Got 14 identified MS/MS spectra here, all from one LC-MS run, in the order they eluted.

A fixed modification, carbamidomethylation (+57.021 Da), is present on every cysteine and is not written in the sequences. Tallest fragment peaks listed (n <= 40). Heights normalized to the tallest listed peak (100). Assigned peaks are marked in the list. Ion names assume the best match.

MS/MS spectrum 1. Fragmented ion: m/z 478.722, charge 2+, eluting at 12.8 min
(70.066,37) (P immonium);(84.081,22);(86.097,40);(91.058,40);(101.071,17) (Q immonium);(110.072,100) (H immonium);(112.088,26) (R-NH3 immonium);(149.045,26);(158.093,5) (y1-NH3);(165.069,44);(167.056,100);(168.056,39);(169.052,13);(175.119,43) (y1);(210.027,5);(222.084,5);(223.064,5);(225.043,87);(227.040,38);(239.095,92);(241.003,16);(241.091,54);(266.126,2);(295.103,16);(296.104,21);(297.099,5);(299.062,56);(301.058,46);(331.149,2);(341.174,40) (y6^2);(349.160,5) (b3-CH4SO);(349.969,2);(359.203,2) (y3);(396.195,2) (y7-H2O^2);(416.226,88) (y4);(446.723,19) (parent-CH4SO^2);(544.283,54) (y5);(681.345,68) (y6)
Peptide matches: {"M[Oxidation]QHQGPSR": "near certain, 99%"}
Mods: oxidation on M1
Formula: C37H61N15O13S
Calculated mass: 955.4294 Da
Intensity explained: 39%

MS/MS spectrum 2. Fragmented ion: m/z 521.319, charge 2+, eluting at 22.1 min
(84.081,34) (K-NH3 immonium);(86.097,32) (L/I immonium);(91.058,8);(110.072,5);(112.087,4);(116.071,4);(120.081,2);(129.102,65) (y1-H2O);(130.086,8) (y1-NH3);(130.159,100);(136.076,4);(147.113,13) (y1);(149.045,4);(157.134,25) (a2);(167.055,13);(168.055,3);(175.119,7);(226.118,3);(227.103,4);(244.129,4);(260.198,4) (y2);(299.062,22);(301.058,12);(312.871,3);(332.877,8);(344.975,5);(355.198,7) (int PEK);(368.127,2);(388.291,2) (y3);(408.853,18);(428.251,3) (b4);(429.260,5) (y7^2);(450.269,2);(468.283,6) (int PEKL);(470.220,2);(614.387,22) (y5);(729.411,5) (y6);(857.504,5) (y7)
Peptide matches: {"AIKDPEKLK": "near certain, 99%"}
Mods: none
Formula: C47H84N12O14
Calculated mass: 1040.6230 Da
Intensity explained: 50%

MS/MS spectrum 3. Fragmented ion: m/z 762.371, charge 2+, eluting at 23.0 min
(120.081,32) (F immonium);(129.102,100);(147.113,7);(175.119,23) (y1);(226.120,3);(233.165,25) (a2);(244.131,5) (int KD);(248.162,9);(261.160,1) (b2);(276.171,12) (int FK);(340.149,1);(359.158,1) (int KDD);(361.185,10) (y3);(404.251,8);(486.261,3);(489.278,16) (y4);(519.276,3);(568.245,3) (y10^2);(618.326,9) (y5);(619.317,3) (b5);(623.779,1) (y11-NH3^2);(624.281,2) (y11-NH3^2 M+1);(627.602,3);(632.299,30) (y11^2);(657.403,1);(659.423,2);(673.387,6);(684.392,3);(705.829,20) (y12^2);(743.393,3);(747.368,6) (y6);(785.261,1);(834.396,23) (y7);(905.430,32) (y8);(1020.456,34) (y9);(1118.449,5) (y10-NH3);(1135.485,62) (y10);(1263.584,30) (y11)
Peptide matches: {"IFKDDASEEKGER": "near certain, 99%"}
Mods: none
Formula: C64H102N18O25
Calculated mass: 1522.7264 Da
Intensity explained: 71%

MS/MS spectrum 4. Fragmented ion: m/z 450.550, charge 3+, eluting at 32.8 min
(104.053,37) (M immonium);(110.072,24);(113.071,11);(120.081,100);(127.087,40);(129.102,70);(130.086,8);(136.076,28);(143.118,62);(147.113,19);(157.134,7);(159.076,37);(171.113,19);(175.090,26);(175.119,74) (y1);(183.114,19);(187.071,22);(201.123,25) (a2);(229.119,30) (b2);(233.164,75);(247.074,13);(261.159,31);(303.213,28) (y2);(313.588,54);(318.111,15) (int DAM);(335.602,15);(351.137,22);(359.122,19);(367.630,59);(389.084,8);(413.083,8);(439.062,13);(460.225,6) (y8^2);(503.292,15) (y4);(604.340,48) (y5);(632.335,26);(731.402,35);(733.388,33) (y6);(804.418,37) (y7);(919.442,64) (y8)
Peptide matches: {"LDAMDAETAEKR": "near certain, 99%"}
Mods: none
Formula: C54H92N16O22S
Calculated mass: 1348.6293 Da
Intensity explained: 32%

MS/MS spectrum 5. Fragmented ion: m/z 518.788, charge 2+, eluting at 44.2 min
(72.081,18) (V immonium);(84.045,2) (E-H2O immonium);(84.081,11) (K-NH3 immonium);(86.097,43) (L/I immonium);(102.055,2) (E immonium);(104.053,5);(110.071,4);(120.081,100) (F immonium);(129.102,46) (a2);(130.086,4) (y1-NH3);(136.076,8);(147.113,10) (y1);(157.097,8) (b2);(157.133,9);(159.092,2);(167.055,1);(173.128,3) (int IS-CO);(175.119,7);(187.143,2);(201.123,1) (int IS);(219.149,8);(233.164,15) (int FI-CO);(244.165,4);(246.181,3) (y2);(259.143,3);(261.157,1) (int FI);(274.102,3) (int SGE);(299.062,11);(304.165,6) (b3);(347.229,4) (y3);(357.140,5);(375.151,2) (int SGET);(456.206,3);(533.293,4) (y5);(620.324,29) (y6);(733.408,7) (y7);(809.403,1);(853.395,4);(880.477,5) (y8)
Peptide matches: {"GVFISGETVK": "near certain, 99%"}
Mods: none
Formula: C47H77N11O15
Calculated mass: 1035.5601 Da
Intensity explained: 81%

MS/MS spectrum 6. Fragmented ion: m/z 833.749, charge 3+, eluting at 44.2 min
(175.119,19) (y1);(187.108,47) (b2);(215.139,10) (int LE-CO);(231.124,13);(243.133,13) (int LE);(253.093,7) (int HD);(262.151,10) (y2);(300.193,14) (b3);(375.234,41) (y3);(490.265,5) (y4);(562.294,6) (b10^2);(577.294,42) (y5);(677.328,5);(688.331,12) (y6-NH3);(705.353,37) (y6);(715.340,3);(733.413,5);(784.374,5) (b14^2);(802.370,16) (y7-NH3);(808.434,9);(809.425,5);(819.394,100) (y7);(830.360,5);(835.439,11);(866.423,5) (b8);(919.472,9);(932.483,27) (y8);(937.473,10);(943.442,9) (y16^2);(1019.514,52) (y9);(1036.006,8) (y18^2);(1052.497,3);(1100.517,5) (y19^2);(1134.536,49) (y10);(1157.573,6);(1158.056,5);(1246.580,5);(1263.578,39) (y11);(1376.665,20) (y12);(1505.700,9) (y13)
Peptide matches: {"SVLEGKHDKEIEDSLNQSDISR": "near certain, 99%"}
Mods: none
Formula: C103H171N31O41
Calculated mass: 2498.2249 Da
Intensity explained: 87%

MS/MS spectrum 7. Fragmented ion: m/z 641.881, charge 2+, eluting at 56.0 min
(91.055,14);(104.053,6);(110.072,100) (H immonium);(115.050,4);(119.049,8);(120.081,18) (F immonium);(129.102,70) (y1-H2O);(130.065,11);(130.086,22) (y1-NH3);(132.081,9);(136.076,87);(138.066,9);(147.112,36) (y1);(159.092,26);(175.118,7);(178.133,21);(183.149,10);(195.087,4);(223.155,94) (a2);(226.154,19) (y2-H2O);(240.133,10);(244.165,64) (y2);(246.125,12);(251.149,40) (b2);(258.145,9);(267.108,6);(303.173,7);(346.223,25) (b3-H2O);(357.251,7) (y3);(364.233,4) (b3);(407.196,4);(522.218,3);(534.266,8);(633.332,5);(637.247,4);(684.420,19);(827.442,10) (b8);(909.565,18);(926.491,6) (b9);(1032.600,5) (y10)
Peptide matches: {"HILFGSTAVLPK": "near certain, 99%"}
Mods: none
Formula: C61H99N15O15
Calculated mass: 1281.7445 Da
Intensity explained: 62%

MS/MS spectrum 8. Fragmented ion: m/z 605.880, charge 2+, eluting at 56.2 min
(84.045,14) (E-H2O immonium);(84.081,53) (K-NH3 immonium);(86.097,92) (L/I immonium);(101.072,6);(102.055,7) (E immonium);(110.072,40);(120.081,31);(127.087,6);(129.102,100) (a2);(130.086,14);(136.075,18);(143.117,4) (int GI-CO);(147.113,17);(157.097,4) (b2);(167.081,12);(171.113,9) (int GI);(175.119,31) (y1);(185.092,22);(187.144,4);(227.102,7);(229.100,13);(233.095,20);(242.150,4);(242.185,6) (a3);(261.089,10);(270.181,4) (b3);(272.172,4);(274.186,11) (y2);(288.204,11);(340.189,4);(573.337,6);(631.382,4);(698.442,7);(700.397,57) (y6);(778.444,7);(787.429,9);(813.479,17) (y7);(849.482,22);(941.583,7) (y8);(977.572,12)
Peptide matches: {"VGIKLPTVEVR": "near certain, 99%"}
Mods: none
Formula: C55H99N15O15
Calculated mass: 1209.7445 Da
Intensity explained: 57%

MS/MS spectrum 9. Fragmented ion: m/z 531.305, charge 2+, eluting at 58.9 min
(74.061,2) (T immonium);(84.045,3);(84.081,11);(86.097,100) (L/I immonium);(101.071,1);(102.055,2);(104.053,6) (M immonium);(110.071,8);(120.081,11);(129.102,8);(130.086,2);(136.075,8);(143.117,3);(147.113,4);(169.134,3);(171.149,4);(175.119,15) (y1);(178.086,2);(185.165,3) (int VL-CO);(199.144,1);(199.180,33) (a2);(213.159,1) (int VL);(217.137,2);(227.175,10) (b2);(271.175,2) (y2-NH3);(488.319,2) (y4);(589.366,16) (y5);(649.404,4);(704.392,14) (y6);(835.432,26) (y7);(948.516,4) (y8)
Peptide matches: {"LLMDTTVLR": "near certain, 99%"}
Mods: none
Formula: C46H84N12O14S
Calculated mass: 1060.5951 Da
Intensity explained: 76%

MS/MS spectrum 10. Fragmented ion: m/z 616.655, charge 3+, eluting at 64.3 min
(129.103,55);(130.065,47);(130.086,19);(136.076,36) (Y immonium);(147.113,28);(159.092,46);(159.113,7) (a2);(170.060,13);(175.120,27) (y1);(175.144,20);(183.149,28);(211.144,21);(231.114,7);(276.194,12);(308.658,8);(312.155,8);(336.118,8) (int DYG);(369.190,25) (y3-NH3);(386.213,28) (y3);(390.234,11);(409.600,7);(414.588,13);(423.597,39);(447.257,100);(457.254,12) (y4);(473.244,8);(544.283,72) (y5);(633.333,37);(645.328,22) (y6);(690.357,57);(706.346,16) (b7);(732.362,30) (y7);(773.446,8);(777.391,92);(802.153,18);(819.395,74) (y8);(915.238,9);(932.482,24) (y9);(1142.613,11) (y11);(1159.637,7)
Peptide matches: {"VSDYGLAPIISSTSAPNR": "near certain, 99%"}
Mods: none
Formula: C80H130N22O28
Calculated mass: 1846.9425 Da
Intensity explained: 35%

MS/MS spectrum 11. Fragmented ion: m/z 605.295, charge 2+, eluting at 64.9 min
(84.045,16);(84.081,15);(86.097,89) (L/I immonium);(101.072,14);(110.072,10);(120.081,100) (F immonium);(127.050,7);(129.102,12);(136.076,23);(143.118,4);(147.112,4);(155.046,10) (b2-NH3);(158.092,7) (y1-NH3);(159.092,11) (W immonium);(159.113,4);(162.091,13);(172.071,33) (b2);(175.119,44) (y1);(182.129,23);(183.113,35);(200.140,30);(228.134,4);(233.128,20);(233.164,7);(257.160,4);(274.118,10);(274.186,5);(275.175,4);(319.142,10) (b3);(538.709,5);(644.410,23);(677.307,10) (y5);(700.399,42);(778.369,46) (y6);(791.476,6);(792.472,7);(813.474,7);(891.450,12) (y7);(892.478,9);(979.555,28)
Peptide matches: {"GNFITNAMWR": "near certain, 99%"}
Mods: none
Formula: C54H80N16O14S
Calculated mass: 1208.5761 Da
Intensity explained: 49%

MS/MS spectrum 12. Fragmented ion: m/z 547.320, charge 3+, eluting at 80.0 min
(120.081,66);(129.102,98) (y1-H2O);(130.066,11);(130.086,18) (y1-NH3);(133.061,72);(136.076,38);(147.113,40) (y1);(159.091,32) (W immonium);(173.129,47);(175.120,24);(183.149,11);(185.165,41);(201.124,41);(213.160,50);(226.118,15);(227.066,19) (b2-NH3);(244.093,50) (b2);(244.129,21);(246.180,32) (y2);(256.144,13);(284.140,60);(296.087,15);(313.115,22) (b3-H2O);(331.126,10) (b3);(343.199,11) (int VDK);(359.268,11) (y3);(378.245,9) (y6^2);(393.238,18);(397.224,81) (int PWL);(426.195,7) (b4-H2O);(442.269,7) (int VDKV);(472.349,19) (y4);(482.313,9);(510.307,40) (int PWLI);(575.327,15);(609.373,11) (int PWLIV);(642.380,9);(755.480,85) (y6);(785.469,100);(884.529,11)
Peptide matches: {"DQSLVDKVPWLIVK": "near certain, 99%"}
Mods: none
Formula: C77H126N18O21
Calculated mass: 1638.9345 Da
Intensity explained: 47%

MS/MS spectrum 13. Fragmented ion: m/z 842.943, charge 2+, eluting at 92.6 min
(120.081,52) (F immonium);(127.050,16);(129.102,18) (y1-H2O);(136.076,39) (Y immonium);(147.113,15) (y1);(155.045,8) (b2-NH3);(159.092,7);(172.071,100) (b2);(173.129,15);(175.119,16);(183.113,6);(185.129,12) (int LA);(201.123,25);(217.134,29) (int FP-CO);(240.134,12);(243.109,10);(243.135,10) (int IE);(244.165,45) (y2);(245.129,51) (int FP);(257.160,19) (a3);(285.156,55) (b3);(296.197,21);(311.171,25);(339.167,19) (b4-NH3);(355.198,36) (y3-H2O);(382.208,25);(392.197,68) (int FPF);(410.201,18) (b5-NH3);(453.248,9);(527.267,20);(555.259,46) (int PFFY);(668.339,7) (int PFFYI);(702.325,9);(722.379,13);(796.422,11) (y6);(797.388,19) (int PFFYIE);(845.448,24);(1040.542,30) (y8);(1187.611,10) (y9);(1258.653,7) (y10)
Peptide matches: {"GNLAAAFPFFYIEPK": "near certain, 99%"}
Mods: none
Formula: C84H117N17O20
Calculated mass: 1683.8661 Da
Intensity explained: 74%

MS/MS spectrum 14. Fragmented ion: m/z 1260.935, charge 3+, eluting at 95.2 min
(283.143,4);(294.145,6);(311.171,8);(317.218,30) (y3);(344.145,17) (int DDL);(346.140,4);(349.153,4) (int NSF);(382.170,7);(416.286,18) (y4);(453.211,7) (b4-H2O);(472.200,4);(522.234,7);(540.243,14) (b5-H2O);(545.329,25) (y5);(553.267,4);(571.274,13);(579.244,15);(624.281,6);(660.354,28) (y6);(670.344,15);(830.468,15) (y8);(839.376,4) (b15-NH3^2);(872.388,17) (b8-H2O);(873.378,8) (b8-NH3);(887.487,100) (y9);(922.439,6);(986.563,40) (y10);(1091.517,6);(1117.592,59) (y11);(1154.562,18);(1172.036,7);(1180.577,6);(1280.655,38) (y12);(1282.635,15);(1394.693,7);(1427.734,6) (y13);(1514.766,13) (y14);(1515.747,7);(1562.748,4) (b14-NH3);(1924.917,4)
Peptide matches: {"ENINSFQGLLDGKYDDLSEQSFYMVGGIDEVVAK": "very likely, 90%"}
Mods: none
Formula: C167H254N40O58S
Calculated mass: 3779.7876 Da
Intensity explained: 72%

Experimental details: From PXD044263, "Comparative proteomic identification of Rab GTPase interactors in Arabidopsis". The material is from Arabidopsis thaliana. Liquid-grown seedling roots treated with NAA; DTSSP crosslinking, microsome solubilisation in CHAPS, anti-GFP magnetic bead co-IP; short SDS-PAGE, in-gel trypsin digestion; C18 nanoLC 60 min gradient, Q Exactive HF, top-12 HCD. Recorded for this sample: strain: Col-0; material: roots; treatment: naphthyl acetic acid; dose: 5 µM; time: 3 days after treatment (17 days growth); medium: 0.3x Murashige and Skoog, 1% sucrose, liquid; extract: anti-GFP co-immunoprecipitation of crosslinked microsomes. enzyme=trypsin.